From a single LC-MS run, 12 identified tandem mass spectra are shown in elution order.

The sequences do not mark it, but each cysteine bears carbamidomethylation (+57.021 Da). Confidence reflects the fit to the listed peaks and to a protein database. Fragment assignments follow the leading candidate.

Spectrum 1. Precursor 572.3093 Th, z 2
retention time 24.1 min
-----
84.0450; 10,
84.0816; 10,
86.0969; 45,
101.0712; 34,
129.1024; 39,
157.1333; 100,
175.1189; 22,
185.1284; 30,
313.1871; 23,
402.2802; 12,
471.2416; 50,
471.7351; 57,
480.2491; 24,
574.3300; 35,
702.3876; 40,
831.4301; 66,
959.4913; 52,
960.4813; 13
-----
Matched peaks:
a2 157.1333
y7 831.4301
y8-NH3^2+ 471.7351
y8 959.4913
y8-H2O^2+ 471.2416
L/I immonium 86.0969
y6 702.3876
y5 574.3300
Q immonium 101.0712
b2 185.1284
y8^2+ 480.2491
b3 313.1871
y1 175.1189
y3 402.2802
E-H2O immonium 84.0450
K-NH3 immonium 84.0816
ID: AIQEQGDKVR (confident, 99%)
Molecular formula: C47H82N16O17
Calculated monoisotopic mass: 1142.6044 Da
Precursor error: -0.3 ppm
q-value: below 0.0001
Organism: Drosophila melanogaster

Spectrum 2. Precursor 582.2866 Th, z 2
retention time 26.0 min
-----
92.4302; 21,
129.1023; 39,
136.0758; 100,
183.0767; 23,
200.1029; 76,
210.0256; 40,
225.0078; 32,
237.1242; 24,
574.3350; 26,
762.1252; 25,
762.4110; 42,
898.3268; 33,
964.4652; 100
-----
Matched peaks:
y10 964.4652
b2 200.1029
y8 762.4110
y6 574.3350
b2-NH3 183.0767
ID: AQSDSTAVAASR (fairly confident, 90%)
Molecular formula: C45H78N16O20
Calculated monoisotopic mass: 1162.5578 Da
Precursor error: +0.7 ppm
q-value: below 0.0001

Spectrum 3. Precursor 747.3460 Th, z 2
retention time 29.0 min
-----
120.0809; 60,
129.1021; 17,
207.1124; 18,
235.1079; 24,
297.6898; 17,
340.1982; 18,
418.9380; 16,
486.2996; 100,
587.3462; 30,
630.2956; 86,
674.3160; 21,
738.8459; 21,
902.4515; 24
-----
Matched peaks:
y4 486.2996
y12^2+ 630.2956
F immonium 120.0809
y5 587.3462
b2 235.1079
y8 902.4515
a2 207.1124
internal PNK 340.1982
y1-H2O 129.1021
ID: FSGGDQDEATPNKK (fairly confident, 90%)
Molecular formula: C62H96N18O25
Calculated monoisotopic mass: 1492.6794 Da
Precursor error: -1.3 ppm
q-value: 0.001
Organism: Drosophila melanogaster

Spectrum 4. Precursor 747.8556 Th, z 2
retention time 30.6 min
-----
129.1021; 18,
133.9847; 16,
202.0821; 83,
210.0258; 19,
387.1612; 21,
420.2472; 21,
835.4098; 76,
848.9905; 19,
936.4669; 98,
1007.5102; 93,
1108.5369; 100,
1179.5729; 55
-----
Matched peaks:
y12 1108.5369
y10 936.4669
y11 1007.5102
b2 202.0821
y9 835.4098
y13 1179.5729
y4 420.2472
b4 387.1612
y1-H2O 129.1021
ID: NSNATATGDATATATK (fairly confident, 90%)
Molecular formula: C58H99N19O27
Calculated monoisotopic mass: 1493.6958 Da
Precursor error: +0.6 ppm
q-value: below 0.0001
Organism: Drosophila melanogaster

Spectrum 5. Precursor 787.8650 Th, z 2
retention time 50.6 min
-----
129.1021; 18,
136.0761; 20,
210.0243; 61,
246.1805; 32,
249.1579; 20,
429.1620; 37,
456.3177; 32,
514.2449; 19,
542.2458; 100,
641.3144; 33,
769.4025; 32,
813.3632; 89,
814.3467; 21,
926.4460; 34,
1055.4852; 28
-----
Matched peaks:
y9 813.3632
y10 926.4460
y7 641.3144
y11 1055.4852
Y immonium 136.0761
a2 249.1579
ID: IYNEEIGDGGGHSAR (fairly confident, 90%)
Molecular formula: C65H99N21O25
Calculated monoisotopic mass: 1573.7121 Da
Precursor error: +2.1 ppm
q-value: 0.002
Organism: Drosophila melanogaster

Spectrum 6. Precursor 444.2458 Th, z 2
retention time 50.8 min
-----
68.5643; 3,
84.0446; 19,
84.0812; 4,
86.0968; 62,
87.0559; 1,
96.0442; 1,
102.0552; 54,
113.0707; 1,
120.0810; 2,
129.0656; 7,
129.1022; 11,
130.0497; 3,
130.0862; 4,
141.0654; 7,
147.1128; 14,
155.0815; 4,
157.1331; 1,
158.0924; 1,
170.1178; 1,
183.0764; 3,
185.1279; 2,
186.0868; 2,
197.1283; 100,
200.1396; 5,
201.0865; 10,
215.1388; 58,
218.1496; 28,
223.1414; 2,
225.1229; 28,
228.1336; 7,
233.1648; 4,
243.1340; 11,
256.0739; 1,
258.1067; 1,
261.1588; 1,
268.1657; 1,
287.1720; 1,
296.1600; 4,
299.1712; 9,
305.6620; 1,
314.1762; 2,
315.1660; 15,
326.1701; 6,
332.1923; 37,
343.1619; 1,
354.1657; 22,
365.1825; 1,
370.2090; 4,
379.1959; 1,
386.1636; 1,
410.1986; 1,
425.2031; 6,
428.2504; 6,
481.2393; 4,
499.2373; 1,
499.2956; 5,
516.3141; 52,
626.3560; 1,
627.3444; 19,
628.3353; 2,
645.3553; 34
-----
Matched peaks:
L/I immonium 86.0968
a2 215.1388
a1 102.0552
y5 516.3141
y3 332.1923
y6 645.3553
b2-H2O 225.1229
y2 218.1496
b3-H2O 354.1657
E-H2O immonium 84.0446
y6-H2O 627.3444
y3-NH3 315.1660
y1 147.1128
b2 243.1340
y1-H2O 129.1022
internal EA 201.0865
internal ALN 299.1712
internal LN 228.1336
y4-NH3 428.2504
b4-H2O 425.2031
y2-H2O 200.1396
internal ALNA 370.2090
y1-NH3 130.0862
K-NH3 immonium 84.0812
internal EA-H2O 183.0764
internal NA 186.0868
y6-H2O^2+ 314.1762
y6-NH3 628.3353
y4^2+ 223.1414
internal AL 185.1279
internal NA-CO 158.0924
internal AL-CO 157.1331
N immonium 87.0559
ID: ELEALNAK (confident, 99%)
Molecular formula: C38H66N10O14
Calculated monoisotopic mass: 886.4760 Da
Precursor error: +1.2 ppm
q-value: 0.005

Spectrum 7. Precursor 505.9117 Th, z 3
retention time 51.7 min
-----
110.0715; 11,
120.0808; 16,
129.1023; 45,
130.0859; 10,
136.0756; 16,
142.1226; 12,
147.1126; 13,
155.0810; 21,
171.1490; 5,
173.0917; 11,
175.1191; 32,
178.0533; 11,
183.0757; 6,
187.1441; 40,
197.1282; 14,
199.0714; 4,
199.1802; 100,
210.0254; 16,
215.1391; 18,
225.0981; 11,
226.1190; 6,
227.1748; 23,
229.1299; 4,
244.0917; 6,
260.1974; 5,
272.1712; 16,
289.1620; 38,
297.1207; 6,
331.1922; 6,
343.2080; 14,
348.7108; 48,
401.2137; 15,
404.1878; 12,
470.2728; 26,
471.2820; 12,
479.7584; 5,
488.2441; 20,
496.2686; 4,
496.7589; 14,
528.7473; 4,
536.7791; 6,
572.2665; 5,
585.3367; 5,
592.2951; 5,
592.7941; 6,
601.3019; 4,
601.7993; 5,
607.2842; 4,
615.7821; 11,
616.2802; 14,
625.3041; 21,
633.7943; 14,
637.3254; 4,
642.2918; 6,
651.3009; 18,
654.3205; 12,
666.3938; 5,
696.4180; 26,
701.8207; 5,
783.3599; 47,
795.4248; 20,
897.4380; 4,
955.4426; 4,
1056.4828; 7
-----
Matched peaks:
a2 187.1441
y1 175.1191
y5 625.3041
y7 795.4248
y4 488.2441
y12^2+ 651.3009
b2 215.1391
y3 401.2137
b2-H2O 197.1282
y11^2+ M+1 616.2802
y11^2+ 615.7821
H immonium 110.0715
y9 1056.4828
y12-H2O^2+ 642.2918
y13^2+ 701.8207
y10^2+ 572.2665
y9^2+ 528.7473
y8 955.4426
y5-H2O 607.2842
ID: LTASSTCGLHSPER (confident, 99%)
Molecular formula: C61H102N20O23S
Calculated monoisotopic mass: 1514.7147 Da
Precursor error: -1.0 ppm
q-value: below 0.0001
Organism: Drosophila melanogaster

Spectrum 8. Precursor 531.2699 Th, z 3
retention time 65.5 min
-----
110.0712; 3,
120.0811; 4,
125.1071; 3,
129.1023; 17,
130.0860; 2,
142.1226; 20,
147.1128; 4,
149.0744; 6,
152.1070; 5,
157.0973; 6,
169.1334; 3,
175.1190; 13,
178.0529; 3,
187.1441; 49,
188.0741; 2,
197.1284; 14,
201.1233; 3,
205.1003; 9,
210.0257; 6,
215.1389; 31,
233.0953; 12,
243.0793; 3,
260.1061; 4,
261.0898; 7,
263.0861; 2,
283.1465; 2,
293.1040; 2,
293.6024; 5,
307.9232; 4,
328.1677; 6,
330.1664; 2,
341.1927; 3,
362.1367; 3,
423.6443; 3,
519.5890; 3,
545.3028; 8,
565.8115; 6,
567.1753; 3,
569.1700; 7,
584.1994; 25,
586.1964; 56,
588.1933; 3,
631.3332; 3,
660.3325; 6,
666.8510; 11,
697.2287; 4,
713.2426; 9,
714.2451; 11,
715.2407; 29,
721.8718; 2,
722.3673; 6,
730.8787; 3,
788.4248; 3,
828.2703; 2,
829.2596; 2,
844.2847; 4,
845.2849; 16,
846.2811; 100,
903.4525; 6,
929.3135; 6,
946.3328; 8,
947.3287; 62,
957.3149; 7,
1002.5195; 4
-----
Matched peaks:
y1 175.1190
y12^2+ 666.8510
y5 545.3028
y8 903.4525
y13-NH3^2+ 722.3673
y6 660.3325
y10^2+ 565.8115
y9 1002.5195
b2 260.1061
y7 788.4248
y11^2+ 631.3332
y13^2+ 730.8787
b2-NH3 243.0793
y13-H2O^2+ 721.8718
ID: MQAMKVDKDGALER (fairly confident, 90%)
Molecular formula: C65H114N20O22S2
Calculated monoisotopic mass: 1590.7858 Da
Precursor error: +1.3 ppm
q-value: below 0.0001

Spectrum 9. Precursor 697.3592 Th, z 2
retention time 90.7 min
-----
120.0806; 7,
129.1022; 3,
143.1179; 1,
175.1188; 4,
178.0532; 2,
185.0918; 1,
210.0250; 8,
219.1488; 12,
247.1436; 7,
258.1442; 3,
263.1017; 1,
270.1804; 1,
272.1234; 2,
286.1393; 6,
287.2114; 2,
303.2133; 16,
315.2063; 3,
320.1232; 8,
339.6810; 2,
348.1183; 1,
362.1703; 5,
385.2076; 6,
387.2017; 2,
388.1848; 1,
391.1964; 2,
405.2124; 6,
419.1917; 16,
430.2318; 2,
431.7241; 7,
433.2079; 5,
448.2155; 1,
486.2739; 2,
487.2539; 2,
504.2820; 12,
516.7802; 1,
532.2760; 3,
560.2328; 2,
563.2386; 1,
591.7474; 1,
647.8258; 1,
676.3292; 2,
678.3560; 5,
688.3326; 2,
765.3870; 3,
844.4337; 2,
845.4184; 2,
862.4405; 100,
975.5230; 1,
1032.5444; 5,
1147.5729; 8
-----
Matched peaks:
y7 862.4405
y2 303.2133
b4 419.1917
a5 504.2820
a2 219.1488
y10 1147.5729
internal FDG 320.1232
b2 247.1436
F immonium 120.0806
y7^2+ 431.7241
internal DGI 286.1393
y5 678.3560
y9 1032.5444
b3 362.1703
internal FDGI 433.2079
y1 175.1188
y6 765.3870
b5 532.2760
internal PSPYD 560.2328
y7-H2O 844.4337
y7-NH3 845.4184
a4 391.1964
internal PSPYDK 688.3326
y11^2+ 647.8258
y8 975.5230
internal PS 185.0918
internal FD 263.1017
y9^2+ 516.7802
ID: VFDGIPSPYDKR (confident, 99%)
Molecular formula: C64H96N16O19
Calculated monoisotopic mass: 1392.7038 Da
Precursor error: +0.1 ppm
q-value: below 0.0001
Organism: Drosophila melanogaster

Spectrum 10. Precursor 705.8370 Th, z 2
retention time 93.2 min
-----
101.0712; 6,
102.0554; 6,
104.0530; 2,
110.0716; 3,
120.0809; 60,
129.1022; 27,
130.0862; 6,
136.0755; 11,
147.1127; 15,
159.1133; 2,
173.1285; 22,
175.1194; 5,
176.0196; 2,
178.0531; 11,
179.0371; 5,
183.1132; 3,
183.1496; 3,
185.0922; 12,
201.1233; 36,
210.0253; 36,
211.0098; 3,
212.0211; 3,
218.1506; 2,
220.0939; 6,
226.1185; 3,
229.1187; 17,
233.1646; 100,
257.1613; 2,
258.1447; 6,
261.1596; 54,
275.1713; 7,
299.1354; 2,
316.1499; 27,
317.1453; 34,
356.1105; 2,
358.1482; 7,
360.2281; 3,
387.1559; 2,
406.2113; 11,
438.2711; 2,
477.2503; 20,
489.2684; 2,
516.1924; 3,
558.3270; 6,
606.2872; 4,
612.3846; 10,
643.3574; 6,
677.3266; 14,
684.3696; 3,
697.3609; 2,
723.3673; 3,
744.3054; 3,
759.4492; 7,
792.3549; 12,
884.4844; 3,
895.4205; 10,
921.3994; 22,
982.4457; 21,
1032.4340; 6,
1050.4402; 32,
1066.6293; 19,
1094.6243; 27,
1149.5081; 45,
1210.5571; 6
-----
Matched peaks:
a2 233.1646
F immonium 120.0809
b2 261.1596
y10 1149.5081
y9 1050.4402
y1-H2O 129.1022
y8 921.3994
y4 477.2503
internal VE 229.1187
y1 147.1127
y6 677.3266
y7 792.3549
y3 406.2113
y2 275.1713
y1-NH3 130.0862
y9-H2O 1032.4340
y2-NH3 258.1447
E immonium 102.0554
Q immonium 101.0712
y5 606.2872
b3 360.2281
y2-H2O 257.1613
b4 489.2684
M immonium 104.0530
ID: FIVEEDAEAMQK via the M+1 peak (fairly confident, 90%)
Molecular formula: C61H96N14O22S
Calculated monoisotopic mass: 1408.6544 Da
Further peaks fit a co-eluting peptide: SLDISGDYDQVAK/2 at m/z 705.84, with b2 201.1233, y2 218.1506, b3 316.1499, y6 723.3673, y8 895.4205, y9 982.4457, y11 1210.5571

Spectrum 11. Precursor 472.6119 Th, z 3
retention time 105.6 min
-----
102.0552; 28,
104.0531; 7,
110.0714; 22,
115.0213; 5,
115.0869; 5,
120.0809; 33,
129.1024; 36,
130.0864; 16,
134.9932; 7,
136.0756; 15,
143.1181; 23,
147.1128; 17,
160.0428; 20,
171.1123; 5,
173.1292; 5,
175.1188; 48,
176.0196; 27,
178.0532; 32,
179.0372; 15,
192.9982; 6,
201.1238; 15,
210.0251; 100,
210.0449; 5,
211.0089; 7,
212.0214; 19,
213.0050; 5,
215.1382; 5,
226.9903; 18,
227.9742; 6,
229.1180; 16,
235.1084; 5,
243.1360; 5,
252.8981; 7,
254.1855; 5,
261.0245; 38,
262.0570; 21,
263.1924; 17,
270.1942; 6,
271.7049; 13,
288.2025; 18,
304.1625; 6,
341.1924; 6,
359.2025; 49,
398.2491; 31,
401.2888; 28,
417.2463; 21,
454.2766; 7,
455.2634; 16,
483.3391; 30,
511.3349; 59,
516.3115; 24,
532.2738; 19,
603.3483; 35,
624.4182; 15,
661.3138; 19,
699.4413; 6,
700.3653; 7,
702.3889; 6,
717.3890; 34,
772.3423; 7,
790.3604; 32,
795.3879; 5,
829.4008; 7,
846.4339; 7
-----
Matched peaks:
y6^2+ 359.2025
y1 175.1188
b2^2+ 129.1024
y5 603.3483
y6 717.3890
E immonium 102.0552
y3 401.2888
y4 516.3115
y2 288.2025
y7 846.4339
y6-NH3 700.3653
y7-NH3 829.4008
b6 699.4413
y2-H2O 270.1942
ID: KKLSIENSDLLR (confident, 99%)
Molecular formula: C61H110N18O20
Calculated monoisotopic mass: 1414.8144 Da
Precursor error: -0.4 ppm
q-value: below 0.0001

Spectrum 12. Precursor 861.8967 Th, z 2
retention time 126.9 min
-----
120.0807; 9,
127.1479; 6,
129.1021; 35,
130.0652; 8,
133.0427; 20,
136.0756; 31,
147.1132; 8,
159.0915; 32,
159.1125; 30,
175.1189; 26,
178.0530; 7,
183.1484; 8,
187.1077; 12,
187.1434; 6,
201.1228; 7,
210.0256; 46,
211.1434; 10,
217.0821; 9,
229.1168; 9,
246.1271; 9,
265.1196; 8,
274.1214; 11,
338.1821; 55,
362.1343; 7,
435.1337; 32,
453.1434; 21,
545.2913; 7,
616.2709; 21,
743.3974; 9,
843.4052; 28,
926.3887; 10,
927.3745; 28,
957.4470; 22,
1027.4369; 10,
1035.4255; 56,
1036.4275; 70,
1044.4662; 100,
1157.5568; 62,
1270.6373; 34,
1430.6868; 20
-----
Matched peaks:
y8 1044.4662
y9 1157.5568
y2 338.1821
y10 1270.6373
b3-H2O 435.1337
Y immonium 136.0756
y6 843.4052
y1 175.1189
y7 957.4470
b3 453.1434
y4 616.2709
C(cam) immonium 133.0427
y11 1430.6868
internal CL 274.1214
y8-NH3 1027.4369
internal CL-CO 246.1271
a2 265.1196
internal LS 201.1228
ID: EYCLLSNNIYDYR (confident, 99%)
Molecular formula: C76H111N19O25S
Calculated monoisotopic mass: 1721.7719 Da
Precursor error: +4.0 ppm
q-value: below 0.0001
Organism: Drosophila melanogaster

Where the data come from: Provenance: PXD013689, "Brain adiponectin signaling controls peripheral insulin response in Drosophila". Sample species: Drosophila melanogaster. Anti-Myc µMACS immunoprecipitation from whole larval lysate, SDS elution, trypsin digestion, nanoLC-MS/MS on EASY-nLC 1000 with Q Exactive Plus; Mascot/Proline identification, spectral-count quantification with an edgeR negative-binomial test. Recorded for this sample: material: whole larvae lysate; extract: anti-Myc immunoprecipitation. enzyme=trypsin.